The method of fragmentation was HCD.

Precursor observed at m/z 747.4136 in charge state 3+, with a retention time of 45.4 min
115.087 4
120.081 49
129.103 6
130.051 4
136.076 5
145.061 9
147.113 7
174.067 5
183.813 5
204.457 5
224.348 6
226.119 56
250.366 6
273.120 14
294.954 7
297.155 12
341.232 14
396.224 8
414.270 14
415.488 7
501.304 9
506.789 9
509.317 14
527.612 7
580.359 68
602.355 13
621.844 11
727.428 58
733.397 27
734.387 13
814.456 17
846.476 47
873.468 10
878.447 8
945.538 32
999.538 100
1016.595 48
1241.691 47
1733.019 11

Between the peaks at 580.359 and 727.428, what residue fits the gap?
Gap of 147.069 observed, consistent with residue mass 147.068 for phenylalanine (F).

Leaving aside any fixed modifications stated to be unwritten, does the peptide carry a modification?
No modification to report.

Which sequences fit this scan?
RIAPAAFSGQPQAVIMTSGPLK
Probability correct: 99%
Close rivals: none in contention

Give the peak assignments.
- 147.113: y1
- 414.270: y4
- 501.304: y5
- 602.355: y6
- 733.397: y7
- 846.476: y8
- 945.538: y9
- 1016.595: y10
- 1241.691: y12
- 341.232: b3
- 509.317: b5
- 580.359: b6
- 727.428: b7
- 814.456: b8
- 999.538: b10
- 129.103: y1-H2O
- 145.061: internal-SG
- 226.119: internal-QP
- 273.120: internal-SGQ
- 297.155: internal-PQA
- 396.224: internal-PQAV
- 120.081: F immonium

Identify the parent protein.
MLX-interacting protein (MLXIP, Q9HAP2), residues 574 to 595.

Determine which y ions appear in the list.
y1, y4, y5, y6, y7, y8, y9, y10 and y12.

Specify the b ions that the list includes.
b3, b5, b6, b7, b8 and b10.

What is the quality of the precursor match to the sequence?
Theoretical m/z = 747.4122, thus error = +1.9 ppm.